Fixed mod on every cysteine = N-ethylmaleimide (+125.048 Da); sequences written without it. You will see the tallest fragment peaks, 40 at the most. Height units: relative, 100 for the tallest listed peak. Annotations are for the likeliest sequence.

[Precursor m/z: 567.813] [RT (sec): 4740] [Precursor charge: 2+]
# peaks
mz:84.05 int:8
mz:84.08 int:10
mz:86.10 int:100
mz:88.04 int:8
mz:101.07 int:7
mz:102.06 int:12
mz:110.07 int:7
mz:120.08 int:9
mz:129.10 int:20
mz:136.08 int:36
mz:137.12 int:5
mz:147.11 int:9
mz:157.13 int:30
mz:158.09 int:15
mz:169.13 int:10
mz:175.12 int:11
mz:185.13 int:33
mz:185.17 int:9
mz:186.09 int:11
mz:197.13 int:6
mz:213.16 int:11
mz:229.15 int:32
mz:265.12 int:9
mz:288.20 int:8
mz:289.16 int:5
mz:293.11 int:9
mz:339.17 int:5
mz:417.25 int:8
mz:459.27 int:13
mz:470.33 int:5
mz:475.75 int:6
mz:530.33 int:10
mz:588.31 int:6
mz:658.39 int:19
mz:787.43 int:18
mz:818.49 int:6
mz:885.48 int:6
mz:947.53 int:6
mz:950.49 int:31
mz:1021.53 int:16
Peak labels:
ion	m/z
y1 +R	175.12
y2 +L	288.20
y3 +E	417.25
y4 +I	530.33
y5 +Q	658.39
y6 +E	787.43
y7 +Y	950.49
y7^2+	475.75
y8 +A	1021.53
b2 +IA	185.13
y1-17	158.09
a2	157.13
YE-28 internal	265.12
YE internal	293.11
imm(E-18)	84.05
imm(L/I)	86.10
imm(Q)	101.07
imm(E)	102.06
imm(Y)	136.08
Proposed sequence: IAYEQIELR
How sure: 0.99
Elemental formula: C51H83N13O16; Intensity explained: 66%; Bonds covered: 8 of 8; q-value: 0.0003; Protein match: Acyl-coenzyme A oxidase 1 (Acox1, Q7KML2); Precursor neutral mass: 1133.611 Da; Order not shown by the fragments: none

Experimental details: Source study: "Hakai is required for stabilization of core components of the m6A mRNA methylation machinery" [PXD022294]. Organism: Drosophila melanogaster. Conditions of this sample: strain: S2R+; material: cells; silac mix: Hakai knockdown (heavy) vs lacZ control knockdown (light), forward. Peptides were generated by digestion with trypsin. Setup: Q Exactive Plus, HCD.